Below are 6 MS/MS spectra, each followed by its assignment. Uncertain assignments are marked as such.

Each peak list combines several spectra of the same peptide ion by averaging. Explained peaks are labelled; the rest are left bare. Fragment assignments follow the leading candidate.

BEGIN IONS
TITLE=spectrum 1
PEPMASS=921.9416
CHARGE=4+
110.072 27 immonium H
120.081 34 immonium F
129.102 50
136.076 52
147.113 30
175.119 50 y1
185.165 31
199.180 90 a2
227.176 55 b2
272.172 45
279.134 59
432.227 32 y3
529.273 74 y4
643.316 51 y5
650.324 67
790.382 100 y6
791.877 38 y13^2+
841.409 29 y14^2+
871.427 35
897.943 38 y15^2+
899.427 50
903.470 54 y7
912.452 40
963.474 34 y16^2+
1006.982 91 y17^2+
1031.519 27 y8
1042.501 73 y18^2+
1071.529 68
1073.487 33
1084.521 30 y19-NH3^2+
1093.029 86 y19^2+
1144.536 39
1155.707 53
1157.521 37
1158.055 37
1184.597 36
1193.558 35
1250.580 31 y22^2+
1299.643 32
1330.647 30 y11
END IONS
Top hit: LLSGQ[+0.9840]KEDAELDAETASMLVDHGNQQIFNPQER
Conf.: likely, 75%
Alternatives: LLSGQKEDAELDAETASMLVDHGN[+0.9840]QQIFNPQER - long shot, 25%
The site of the modification is ambiguous.
Organism: Escherichia coli

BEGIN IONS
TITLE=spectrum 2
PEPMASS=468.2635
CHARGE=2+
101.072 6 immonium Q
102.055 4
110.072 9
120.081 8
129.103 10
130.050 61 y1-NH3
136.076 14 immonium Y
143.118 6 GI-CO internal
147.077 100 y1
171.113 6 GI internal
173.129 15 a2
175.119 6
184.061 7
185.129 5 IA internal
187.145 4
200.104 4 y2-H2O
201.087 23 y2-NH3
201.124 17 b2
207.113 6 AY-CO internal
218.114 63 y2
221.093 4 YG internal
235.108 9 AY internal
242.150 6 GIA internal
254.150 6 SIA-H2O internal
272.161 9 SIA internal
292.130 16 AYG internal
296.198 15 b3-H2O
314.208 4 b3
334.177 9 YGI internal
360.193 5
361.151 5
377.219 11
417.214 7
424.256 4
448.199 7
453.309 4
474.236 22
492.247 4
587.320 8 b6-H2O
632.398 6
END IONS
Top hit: LSIAYGIAQ
Conf.: near certain, 99%
Molecular formula: C43H70N10O13 | Organism: Escherichia coli

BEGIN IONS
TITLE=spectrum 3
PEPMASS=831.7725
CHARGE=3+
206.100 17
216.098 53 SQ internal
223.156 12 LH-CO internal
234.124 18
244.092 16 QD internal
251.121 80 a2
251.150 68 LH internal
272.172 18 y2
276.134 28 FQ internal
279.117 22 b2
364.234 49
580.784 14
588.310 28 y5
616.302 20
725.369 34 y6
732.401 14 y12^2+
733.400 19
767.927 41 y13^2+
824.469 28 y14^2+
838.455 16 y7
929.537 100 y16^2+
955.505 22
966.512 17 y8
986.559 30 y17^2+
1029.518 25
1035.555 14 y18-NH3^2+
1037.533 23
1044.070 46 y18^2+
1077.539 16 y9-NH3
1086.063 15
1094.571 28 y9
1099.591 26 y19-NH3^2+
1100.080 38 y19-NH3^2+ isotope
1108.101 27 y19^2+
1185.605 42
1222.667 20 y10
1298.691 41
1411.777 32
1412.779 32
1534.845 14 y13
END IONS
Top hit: MFQDNPLLAQLKQQLHSQTPR
Conf.: near certain, 99%
Molecular formula: C109H177N33O32S | Organism: Escherichia coli

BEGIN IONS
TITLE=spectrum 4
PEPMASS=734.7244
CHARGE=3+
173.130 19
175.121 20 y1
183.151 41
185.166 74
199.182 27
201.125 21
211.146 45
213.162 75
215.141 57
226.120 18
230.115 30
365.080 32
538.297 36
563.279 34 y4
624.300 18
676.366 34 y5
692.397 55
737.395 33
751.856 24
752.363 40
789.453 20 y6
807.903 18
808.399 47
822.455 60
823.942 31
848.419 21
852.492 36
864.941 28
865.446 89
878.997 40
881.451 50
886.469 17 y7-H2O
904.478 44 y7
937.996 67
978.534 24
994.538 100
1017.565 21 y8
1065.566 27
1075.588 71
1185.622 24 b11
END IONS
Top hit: LRVVSPESTSEIDIIMAWR
Conf.: very likely, 90%
Molecular formula: C97H160N26O30S | Organism: Escherichia coli

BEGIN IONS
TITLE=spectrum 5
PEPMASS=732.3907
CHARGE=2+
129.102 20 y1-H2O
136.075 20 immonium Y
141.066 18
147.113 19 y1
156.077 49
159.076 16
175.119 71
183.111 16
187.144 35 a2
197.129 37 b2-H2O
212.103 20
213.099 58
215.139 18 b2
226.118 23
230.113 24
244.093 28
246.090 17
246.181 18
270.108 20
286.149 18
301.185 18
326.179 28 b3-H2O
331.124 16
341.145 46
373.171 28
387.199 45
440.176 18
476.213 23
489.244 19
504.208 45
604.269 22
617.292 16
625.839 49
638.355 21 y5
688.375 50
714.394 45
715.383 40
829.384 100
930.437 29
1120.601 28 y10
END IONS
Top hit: LTEPNASITVQYK
Conf.: very likely, 90%
Molecular formula: C65H106N16O22 | Organism: Escherichia coli

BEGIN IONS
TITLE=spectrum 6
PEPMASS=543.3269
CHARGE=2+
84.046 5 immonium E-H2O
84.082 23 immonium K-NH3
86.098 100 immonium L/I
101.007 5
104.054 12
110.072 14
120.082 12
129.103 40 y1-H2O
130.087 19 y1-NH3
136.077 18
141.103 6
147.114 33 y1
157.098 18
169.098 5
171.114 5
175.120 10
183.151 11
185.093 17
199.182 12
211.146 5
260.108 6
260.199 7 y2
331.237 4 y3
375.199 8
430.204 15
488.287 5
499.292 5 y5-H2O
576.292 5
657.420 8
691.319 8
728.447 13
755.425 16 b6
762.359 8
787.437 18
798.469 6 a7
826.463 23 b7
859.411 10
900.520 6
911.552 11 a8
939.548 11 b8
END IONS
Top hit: LRLWGEALK
Conf.: very likely, 90%
Molecular formula: C51H84N14O12 | Organism: Escherichia coli

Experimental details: The sample is from Escherichia coli. The spectra were recorded with HCD fragmentation.